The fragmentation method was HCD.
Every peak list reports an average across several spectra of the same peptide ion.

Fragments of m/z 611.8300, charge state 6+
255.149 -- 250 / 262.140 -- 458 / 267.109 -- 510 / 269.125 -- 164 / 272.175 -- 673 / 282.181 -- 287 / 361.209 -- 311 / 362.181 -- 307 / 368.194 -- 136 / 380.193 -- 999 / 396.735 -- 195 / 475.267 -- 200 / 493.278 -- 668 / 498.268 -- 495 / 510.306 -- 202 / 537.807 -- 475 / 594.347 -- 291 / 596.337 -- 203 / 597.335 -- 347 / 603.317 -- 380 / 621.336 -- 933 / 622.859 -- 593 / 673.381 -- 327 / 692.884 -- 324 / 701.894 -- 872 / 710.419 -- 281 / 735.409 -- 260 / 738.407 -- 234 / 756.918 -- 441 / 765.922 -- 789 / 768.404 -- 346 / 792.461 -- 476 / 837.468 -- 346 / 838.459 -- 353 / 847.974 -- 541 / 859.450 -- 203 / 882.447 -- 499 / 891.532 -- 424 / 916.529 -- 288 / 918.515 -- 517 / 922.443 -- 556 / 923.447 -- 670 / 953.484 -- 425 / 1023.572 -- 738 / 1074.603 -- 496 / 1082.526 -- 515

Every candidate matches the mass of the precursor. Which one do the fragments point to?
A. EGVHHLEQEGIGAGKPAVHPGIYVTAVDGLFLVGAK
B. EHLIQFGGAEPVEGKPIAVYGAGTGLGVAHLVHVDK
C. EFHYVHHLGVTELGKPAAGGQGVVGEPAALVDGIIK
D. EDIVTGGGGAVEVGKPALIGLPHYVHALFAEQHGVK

Choice B, EHLIQFGGAEPVEGKPIAVYGAGTGLGVAHLVHVDK. The b and y ion matches total 0 for A, 21 for B, 0 for C and 3 for D.

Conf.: 99%
Interpreted peaks: 262.140 is y2 | 267.109 is b2 | 282.181 is int(PIA) | 361.209 is y3 | 362.181 is b3-18 | 380.193 is b3 | 475.267 is b4-18 | 493.278 is b4 | 498.268 is y4 | 537.807 is y10^2 | 594.347 is y11^2 | 597.335 is y5 | 621.336 is b5 | 622.859 is y12^2 | 673.381 is y13^2 | 692.884 is y14-18^2 | 701.894 is y14^2 | 710.419 is y6 | 756.918 is y16-18^2 | 765.922 is y16^2 | 768.404 is b6 | 882.447 is b8 | 918.515 is y8 | 953.484 is b9 | 1074.603 is y10 | 1082.526 is b10